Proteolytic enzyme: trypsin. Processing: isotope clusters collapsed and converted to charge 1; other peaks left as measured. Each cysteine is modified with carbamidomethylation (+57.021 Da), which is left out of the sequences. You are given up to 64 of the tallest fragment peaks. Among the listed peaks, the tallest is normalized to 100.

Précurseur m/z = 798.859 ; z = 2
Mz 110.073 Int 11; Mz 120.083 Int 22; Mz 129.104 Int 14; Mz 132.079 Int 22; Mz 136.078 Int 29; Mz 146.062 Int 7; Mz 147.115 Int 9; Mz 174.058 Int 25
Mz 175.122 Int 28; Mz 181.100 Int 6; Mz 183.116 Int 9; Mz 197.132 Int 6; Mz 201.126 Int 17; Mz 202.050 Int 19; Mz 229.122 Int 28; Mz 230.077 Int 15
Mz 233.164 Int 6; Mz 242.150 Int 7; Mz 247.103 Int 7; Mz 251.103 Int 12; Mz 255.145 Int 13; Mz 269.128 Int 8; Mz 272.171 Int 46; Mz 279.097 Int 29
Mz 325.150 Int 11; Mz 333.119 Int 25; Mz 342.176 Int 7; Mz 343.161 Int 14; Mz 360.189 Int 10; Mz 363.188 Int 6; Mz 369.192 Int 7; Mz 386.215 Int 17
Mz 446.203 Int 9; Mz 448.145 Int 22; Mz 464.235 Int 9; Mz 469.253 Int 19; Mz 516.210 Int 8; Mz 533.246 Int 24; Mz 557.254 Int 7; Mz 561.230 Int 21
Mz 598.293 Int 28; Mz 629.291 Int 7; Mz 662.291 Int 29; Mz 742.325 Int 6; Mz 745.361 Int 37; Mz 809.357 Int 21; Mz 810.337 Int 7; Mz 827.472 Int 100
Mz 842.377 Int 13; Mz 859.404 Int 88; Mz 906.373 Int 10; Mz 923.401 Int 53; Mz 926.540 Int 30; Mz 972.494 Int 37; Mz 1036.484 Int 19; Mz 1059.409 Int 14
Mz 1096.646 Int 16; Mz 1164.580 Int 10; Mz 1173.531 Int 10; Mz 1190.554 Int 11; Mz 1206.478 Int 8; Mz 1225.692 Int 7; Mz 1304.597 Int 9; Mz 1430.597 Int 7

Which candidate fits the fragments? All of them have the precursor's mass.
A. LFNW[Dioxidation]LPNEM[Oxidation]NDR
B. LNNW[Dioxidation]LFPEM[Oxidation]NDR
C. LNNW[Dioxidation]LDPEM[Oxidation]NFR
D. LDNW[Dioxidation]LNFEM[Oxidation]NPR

Result: D, LDNW[Dioxidation]LNFEM[Oxidation]NPR.

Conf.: 90%
Assigned peaks:
175.122 y1
272.171 y2
386.215 y3
533.246 y4
662.291 y5
809.357 y6
923.401 y7
1036.484 y8
742.325 y11²⁺
229.122 b2
343.161 b3
561.230 b4
255.145 y2-NH3
369.192 y3-NH3
469.253 y4-CH4SO
598.293 y5-CH4SO
745.361 y6-CH4SO
859.404 y7-CH4SO
906.373 y7-NH3
972.494 y8-CH4SO
1190.554 y9-CH4SO
1304.597 y10-CH4SO
325.150 b3-H2O
201.126 a2
446.203 internal NW[Dioxidation]L
448.145 internal DNW[Dioxidation]
120.083 immonium F